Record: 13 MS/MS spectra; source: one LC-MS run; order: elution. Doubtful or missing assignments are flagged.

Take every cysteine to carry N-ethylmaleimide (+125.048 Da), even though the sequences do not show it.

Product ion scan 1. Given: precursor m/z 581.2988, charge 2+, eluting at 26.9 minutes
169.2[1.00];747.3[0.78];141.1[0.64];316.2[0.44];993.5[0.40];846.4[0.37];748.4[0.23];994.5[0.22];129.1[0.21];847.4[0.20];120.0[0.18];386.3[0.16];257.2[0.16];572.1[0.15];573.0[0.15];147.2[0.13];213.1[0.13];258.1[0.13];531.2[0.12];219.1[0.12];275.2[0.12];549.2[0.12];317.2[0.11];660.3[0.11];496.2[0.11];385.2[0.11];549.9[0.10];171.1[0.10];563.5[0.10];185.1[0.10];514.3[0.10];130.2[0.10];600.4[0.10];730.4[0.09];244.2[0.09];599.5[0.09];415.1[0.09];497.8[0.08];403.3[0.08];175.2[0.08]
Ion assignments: [(147.2, "y1"), (275.2, "y2"), (403.3, "y3"), (531.2, "y4"), (660.3, "y5"), (747.3, "y6"), (846.4, "y7"), (993.5, "y8"), (169.2, "b2"), (316.2, "b3"), (415.1, "b4"), (129.1, "y1-H2O"), (257.2, "y2-H2O"), (385.2, "y3-H2O"), (386.3, "y3-NH3"), (514.3, "y4-NH3"), (141.1, "a2"), (120.0, "imm. F"), (748.4, "y6 isotope"), (847.4, "y7 isotope"), (994.5, "y8 isotope")]
Possible sequences: {"[Delta:H(2)C(2)]-AAFVSEQQQK": "85%"}

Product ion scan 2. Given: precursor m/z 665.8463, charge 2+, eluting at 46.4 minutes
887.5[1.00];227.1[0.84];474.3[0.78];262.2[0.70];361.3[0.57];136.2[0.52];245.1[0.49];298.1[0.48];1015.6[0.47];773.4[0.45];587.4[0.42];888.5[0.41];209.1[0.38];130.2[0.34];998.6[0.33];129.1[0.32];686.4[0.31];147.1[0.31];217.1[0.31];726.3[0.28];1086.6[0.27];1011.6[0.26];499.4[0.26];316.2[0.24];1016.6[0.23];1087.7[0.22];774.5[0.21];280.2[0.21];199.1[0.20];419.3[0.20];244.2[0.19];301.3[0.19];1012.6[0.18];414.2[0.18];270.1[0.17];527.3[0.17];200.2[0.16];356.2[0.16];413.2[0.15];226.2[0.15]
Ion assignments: [(147.1, "y1"), (262.2, "y2"), (361.3, "y3"), (474.3, "y4"), (587.4, "y5"), (686.4, "y6"), (773.4, "y7"), (887.5, "y8"), (1015.6, "y9"), (1086.6, "y10"), (245.1, "b2"), (316.2, "b3"), (129.1, "y1-H2O"), (244.2, "y2-H2O"), (499.4, "y9-H2O++"), (227.1, "b2-H2O"), (298.1, "b3-H2O"), (726.3, "b7-H2O"), (130.2, "a1"), (217.1, "a2"), (774.5, "y7 isotope"), (888.5, "y8 isotope"), (1016.6, "y9 isotope"), (1087.7, "y10 isotope")]
Possible sequences: {"[Acetyl]-DSAQNSVIIVDK": "80%"}

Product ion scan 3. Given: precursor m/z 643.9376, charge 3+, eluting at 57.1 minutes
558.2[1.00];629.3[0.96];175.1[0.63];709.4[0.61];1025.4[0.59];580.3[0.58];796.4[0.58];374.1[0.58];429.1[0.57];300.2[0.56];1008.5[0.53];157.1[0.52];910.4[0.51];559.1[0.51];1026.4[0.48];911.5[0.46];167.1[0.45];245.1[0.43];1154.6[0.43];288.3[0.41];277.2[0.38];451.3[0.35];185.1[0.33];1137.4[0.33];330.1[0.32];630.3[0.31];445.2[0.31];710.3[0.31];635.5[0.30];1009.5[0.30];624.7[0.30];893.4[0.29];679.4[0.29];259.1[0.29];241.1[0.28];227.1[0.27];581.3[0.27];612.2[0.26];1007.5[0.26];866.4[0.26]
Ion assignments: [(175.1, "y1"), (288.3, "y2"), (451.3, "y3"), (580.3, "y4"), (709.4, "y5"), (796.4, "y6"), (910.4, "y7"), (1025.4, "y8"), (1154.6, "y9"), (185.1, "b2"), (300.2, "b3"), (429.1, "b4"), (558.2, "b5"), (629.3, "b6"), (893.4, "y7-NH3"), (1007.5, "y8-H2O"), (167.1, "b2-H2O"), (612.2, "b6-NH3"), (157.1, "a2 or y1-H2O"), (581.3, "y4 isotope"), (630.3, "b6 isotope"), (710.3, "y5 isotope"), (1026.4, "y8 isotope")]
Possible sequences: {"[Acetyl]-AADEEAFEDNSEEYIR": "90%"}

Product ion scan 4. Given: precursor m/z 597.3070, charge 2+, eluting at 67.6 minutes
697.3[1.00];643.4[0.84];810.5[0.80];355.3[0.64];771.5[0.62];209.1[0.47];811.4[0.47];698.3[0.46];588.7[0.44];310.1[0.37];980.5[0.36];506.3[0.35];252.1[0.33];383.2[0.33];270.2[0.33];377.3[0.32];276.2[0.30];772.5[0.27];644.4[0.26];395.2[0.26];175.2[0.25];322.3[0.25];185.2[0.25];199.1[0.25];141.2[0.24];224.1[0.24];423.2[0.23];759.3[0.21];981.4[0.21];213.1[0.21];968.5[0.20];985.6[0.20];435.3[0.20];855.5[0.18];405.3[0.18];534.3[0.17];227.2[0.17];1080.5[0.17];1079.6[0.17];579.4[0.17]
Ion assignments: [(175.2, "y1"), (435.3, "y3"), (506.3, "y4"), (643.4, "y5"), (322.3, "y5++"), (771.5, "y6"), (985.6, "y8"), (209.1, "b2"), (310.1, "b3"), (423.2, "b4"), (759.3, "b7"), (270.2, "y2-H2O"), (968.5, "y8-NH3"), (405.3, "b4-H2O"), (534.3, "b5-NH3"), (395.2, "a4"), (588.7, "p-H2O++"), (644.4, "y5 isotope"), (772.5, "y6 isotope")]
Possible sequences: {"EGTLQHAFLR plus a sodium ion in place of a proton (+21.982 Da), site not determined": "90%"}

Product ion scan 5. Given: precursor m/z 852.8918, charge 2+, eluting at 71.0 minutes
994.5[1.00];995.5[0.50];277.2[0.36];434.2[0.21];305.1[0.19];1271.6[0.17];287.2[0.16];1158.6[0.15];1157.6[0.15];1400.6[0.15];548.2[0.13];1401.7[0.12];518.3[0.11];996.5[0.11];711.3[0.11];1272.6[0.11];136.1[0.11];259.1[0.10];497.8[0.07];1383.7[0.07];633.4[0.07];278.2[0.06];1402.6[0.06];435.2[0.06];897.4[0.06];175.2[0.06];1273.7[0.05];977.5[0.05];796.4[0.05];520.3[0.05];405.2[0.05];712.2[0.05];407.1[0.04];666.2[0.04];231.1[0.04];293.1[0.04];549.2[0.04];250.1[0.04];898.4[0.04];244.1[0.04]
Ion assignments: [(175.2, "y1"), (405.2, "y3"), (518.3, "y4"), (633.4, "y5"), (796.4, "y6"), (897.4, "y7"), (994.5, "y8"), (497.8, "y8++"), (1157.6, "y9"), (1271.6, "y10"), (1400.6, "y11"), (305.1, "b2"), (434.2, "b3"), (548.2, "b4"), (711.3, "b5"), (977.5, "y8-NH3"), (277.2, "a2"), (520.3, "a4"), (287.2, "b2-H2O or y2-NH3"), (136.1, "imm. Y"), (435.2, "b3 isotope"), (549.2, "b4 isotope"), (712.2, "b5 isotope"), (898.4, "y7 isotope"), (995.5, "y8 isotope"), (1272.6, "y10 isotope")]
Possible sequences: {"[Acetyl]-VYENYPTYDLTER": "85%"}

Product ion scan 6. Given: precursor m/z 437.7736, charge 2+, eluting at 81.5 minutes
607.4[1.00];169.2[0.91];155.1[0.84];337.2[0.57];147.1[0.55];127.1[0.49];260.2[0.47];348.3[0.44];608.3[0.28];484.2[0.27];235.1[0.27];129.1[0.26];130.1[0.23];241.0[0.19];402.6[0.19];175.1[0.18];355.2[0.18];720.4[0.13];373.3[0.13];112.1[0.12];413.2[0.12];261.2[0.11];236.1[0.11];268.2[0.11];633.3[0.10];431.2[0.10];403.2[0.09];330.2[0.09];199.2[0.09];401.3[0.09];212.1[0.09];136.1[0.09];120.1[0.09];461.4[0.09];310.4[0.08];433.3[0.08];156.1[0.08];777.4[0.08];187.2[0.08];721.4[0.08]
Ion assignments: [(147.1, "y1"), (260.2, "y2"), (373.3, "y3"), (607.4, "y5"), (720.4, "y6"), (777.4, "y7"), (155.1, "b2"), (268.2, "b3"), (355.2, "b4"), (129.1, "y1-H2O"), (337.2, "b4-H2O"), (484.2, "b5-H2O"), (127.1, "a2"), (120.1, "imm. F"), (608.3, "y5 isotope"), (721.4, "y6 isotope")]
Possible sequences: {"[Delta:H(2)C(2)]-AGISFIIK": "90%"}

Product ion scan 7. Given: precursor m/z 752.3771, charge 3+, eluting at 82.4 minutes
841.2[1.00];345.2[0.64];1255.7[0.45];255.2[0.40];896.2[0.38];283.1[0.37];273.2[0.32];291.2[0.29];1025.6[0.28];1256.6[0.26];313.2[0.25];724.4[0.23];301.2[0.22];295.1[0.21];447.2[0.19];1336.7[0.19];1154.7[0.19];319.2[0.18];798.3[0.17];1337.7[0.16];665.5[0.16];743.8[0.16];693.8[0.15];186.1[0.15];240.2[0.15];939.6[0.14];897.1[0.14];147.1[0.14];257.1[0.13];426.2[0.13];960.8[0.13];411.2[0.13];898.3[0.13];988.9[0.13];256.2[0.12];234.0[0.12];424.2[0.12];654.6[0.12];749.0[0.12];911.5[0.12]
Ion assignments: [(147.1, "y1"), (345.2, "y3"), (724.4, "y6"), (1025.6, "y9"), (1154.7, "y10"), (1255.7, "y11"), (749.0, "y13++"), (841.2, "y15++"), (319.2, "b2"), (447.2, "b3"), (896.2, "y16-H2O++"), (301.2, "b2-H2O"), (291.2, "a2"), (1256.6, "y11 isotope")]
Possible sequences: {"[Acetyl]-EFQQPSQITESTIHEIPTK": "80%"}

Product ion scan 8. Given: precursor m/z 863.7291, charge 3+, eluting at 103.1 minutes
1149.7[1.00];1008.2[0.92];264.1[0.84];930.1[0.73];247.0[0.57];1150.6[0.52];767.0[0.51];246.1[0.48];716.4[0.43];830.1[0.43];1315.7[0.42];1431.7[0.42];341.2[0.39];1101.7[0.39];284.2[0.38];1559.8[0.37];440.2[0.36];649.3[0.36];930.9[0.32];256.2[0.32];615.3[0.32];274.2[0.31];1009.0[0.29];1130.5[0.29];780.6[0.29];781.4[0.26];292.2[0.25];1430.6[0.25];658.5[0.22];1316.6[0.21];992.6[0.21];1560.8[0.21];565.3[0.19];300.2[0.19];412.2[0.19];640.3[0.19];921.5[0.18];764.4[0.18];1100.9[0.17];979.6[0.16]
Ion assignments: [(649.3, "y5"), (764.4, "y6"), (992.6, "y7"), (565.3, "y8++"), (1315.7, "y10"), (658.5, "y10++"), (1430.6, "y11"), (1559.8, "y12"), (780.6, "y12++"), (830.1, "y13++"), (930.1, "y15++"), (979.6, "y16++"), (1008.2, "y17++"), (1100.9, "y18++"), (1149.7, "y19++"), (767.0, "y19+++"), (292.2, "b2"), (274.2, "b2-H2O"), (615.3, "b5-NH3"), (264.1, "a2"), (1316.6, "y10 isotope"), (1560.8, "y12 isotope")]
Possible sequences: {"QYPWGVAEVEN[Deamidated]GEHCDFTILR": "95%"}

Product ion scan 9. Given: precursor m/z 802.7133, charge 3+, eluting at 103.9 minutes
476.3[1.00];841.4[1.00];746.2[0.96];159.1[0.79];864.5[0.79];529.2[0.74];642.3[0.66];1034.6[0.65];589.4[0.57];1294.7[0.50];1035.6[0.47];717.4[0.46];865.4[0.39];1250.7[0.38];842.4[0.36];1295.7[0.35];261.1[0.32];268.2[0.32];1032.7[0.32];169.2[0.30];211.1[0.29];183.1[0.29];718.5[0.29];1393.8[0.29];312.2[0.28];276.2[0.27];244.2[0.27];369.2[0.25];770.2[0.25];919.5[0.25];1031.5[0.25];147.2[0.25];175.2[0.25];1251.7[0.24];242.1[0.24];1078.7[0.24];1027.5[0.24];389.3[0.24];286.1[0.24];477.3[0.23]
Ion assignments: [(147.2, "y1"), (261.1, "y2"), (389.3, "y3"), (476.3, "y4"), (589.4, "y5"), (717.4, "y6"), (864.5, "y7"), (1034.6, "y9"), (1250.7, "y11"), (286.1, "b2"), (529.2, "b4"), (642.3, "b5"), (770.2, "b6"), (841.4, "b7"), (1027.5, "b8"), (244.2, "y2-NH3"), (268.2, "b2-H2O"), (159.1, "imm. W"), (477.3, "y4 isotope"), (842.4, "b7 isotope"), (865.4, "y7 isotope"), (1035.6, "y9 isotope"), (1251.7, "y11 isotope")]
Possible sequences: {"[Acetyl]-DQDQLQAWESEGLFQISQNK": "75%"}

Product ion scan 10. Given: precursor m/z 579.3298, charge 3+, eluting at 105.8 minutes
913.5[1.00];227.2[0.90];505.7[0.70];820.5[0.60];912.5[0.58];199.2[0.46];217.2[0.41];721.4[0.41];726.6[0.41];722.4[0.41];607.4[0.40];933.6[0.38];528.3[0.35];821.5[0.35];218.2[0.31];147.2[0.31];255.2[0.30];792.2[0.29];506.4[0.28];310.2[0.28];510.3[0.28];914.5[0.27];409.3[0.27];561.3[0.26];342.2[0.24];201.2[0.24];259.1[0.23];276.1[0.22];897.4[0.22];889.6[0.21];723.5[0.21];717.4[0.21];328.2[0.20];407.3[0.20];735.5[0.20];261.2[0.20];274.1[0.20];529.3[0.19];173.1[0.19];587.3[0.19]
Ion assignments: [(147.2, "y1"), (510.3, "y4"), (607.4, "y5"), (721.4, "y6"), (820.5, "y7"), (933.6, "y8"), (255.2, "b2"), (342.2, "b3"), (528.3, "b5"), (227.2, "a2"), (821.5, "y7 isotope")]
Possible sequences: {"[Acetyl]-VLSGEFQIVNPHLLK": "90%"}

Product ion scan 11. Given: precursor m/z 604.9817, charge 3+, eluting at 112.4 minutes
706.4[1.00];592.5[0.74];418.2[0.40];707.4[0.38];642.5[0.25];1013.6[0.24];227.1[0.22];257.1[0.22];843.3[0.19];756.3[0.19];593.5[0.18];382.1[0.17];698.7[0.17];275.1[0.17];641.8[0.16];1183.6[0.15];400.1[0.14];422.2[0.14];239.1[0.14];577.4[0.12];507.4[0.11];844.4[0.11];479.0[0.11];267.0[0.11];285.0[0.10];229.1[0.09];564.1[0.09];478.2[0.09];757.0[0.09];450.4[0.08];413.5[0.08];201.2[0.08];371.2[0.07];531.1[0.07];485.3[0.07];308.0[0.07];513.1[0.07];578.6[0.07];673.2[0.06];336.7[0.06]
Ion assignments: [(706.4, "y6"), (843.3, "y7"), (479.0, "y8++"), (1013.6, "y9"), (507.4, "y9++"), (564.1, "y10++"), (1183.6, "y11"), (592.5, "y11++"), (641.8, "y12++"), (698.7, "y13++"), (756.3, "y14++"), (418.2, "b3"), (531.1, "b4"), (285.0, "b2-H2O"), (400.1, "b3-H2O"), (513.1, "b4-H2O"), (275.1, "a2"), (707.4, "y6 isotope"), (844.4, "y7 isotope")]
Possible sequences: {"[Acetyl]-EMDLVGLGLHPLFSSR": "75%"}

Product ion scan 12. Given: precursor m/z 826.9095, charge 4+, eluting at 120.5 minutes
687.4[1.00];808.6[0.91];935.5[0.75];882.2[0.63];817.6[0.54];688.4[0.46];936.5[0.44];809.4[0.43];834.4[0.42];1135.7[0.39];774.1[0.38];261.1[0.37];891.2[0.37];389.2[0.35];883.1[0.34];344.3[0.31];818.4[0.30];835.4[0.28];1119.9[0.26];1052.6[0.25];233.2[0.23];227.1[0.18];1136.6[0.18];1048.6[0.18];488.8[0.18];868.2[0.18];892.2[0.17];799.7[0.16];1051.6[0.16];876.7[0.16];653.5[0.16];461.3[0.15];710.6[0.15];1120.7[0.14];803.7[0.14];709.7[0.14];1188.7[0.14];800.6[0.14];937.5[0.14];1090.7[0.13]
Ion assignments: [(261.1, "y2"), (461.3, "y4"), (687.4, "y6"), (344.3, "y6++"), (834.4, "y7"), (935.5, "y8"), (1048.6, "y9"), (1135.7, "y10"), (1090.7, "b8"), (710.6, "b11++"), (688.4, "y6 isotope"), (835.4, "y7 isotope"), (936.5, "y8 isotope"), (1136.6, "y10 isotope")]
Possible sequences: {"[Carbamyl]-FNVLHWHIVDDQSFPYQSITFPELSNK": "50%"}

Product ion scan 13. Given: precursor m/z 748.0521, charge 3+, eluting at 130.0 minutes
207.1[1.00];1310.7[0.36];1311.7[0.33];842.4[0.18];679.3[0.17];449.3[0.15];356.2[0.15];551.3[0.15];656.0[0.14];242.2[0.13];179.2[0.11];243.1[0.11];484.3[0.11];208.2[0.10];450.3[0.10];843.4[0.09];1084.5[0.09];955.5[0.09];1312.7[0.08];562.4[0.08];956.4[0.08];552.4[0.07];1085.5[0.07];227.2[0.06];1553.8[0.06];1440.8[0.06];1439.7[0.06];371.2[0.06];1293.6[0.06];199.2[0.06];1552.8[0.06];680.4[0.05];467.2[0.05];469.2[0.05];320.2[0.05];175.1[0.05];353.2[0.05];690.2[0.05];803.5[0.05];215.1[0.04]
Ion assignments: none
Possible sequences: no peptide assigned

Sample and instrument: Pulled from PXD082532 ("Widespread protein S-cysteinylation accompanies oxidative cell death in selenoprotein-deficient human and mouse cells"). Organisms in this study: Homo sapiens and Mus musculus. Recorded for this sample: extract: in-gel tryptic digest. The protease used was trypsin. Fragmentation by HCD; spectra measured on Orbitrap Fusion Lumos. Fragment m/z values are accurate only to about 0.5.